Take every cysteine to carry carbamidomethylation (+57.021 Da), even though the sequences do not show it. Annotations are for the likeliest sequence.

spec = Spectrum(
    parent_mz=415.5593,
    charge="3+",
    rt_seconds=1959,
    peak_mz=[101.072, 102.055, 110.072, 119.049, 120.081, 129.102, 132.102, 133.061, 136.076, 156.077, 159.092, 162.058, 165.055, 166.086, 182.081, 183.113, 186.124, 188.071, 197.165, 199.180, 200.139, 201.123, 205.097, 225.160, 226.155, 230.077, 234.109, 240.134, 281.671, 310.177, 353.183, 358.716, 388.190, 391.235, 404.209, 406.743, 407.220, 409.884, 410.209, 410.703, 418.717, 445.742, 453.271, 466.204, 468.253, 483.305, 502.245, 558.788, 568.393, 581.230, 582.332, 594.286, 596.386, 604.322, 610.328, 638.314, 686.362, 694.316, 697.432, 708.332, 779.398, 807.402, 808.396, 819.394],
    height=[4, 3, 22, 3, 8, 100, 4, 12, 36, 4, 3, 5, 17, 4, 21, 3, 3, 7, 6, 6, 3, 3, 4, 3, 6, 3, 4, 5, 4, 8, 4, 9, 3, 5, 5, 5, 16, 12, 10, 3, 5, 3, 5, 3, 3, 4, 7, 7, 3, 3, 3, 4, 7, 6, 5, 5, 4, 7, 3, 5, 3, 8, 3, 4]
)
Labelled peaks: {"136.076": "imm. Y", "110.072": "imm. H", "182.081": "y1", "409.884": "parent-NH3+++", "310.177": "y2", "558.788": "y9++", "502.245": "y8++", "391.235": "y3-H2O", "418.717": "b7++", "638.314": "y5", "453.271": "b4-NH3", "353.183": "b6-NH3++", "819.394": "b7-NH3", "468.253": "b8++", "225.160": "b2-NH3", "388.190": "y6++", "466.204": "int(HDNV)"}
Leading candidate: KLLDHDNVKY (firm, 99%)
Calculated mass: 1243.6561 Da
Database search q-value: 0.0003

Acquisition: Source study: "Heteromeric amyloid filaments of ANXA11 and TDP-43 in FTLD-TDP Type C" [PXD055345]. The sample is from Homo sapiens. The sample: material: prefrontal cortex, sarkosyl-insoluble filament extract; clinical group: FTLD-TDP type C; extract: sarkosyl-insoluble, chymotrypsin digest; fraction: 2. The protease here was chymotrypsin. The mass spectrometer used was Q Exactive Plus, with HCD as the fragmentation method.